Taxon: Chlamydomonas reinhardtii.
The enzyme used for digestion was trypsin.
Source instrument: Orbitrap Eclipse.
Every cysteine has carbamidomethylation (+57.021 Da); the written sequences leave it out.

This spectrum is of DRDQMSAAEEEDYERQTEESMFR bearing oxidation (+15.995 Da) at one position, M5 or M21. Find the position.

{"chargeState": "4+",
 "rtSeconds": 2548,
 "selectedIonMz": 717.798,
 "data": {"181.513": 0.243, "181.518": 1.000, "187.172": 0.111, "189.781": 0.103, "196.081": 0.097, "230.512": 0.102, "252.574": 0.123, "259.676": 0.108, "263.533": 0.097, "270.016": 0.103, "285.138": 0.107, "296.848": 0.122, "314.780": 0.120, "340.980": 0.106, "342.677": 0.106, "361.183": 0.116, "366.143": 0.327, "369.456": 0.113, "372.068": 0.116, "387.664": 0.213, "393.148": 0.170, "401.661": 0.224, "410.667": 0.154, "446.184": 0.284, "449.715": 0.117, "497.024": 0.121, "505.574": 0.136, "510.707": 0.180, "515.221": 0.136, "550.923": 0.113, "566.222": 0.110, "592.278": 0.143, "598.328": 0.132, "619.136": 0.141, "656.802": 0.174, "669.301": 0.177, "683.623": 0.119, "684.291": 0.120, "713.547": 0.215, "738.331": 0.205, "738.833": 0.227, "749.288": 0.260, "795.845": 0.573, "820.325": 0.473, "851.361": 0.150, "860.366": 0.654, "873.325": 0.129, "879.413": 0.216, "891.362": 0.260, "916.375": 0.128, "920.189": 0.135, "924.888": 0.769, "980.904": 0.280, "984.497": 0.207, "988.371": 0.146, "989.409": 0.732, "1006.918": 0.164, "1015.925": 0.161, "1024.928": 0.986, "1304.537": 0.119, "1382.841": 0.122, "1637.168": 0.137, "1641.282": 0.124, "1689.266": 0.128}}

The position is M5, as in DRDQM[+15.9949]SAAEEEDYERQTEESMFR. When tested against y(14)++ at 924.888, y(15)++ at 989.409 and y(16)++ at 1024.928, the placement at M5 holds and the placement at M21 does not.

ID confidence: 0.99
Interpreted peaks: 1024.928 is y(16)++ | 924.888 is y(14)++ | 989.409 is y(15)++ | 860.366 is y(13)++ | 795.845 is y(12)++ | 820.325 is b(7)+ | 366.143 is b(6)-H2O++ | 446.184 is b(8)++ | 980.904 is y(15)-NH3++ | 891.362 is b(8)+ | 749.288 is b(6)+ | 738.833 is y(11)++ M+1 | 401.661 is b(7)-H2O++ | 713.547 is precursor-NH3++++ | 738.331 is y(11)++ | 510.707 is b(9)++ | 669.301 is y(5)+ | 656.802 is y(10)++ | 1015.925 is y(16)-H2O++ | 410.667 is b(7)++ | 851.361 is y(13)-H2O++ | 592.278 is y(9)++ | 515.221 is b(4)+ | 916.375 is y(14)-NH3++ | 683.623 is y(16)+++ | 566.222 is b(10)-H2O++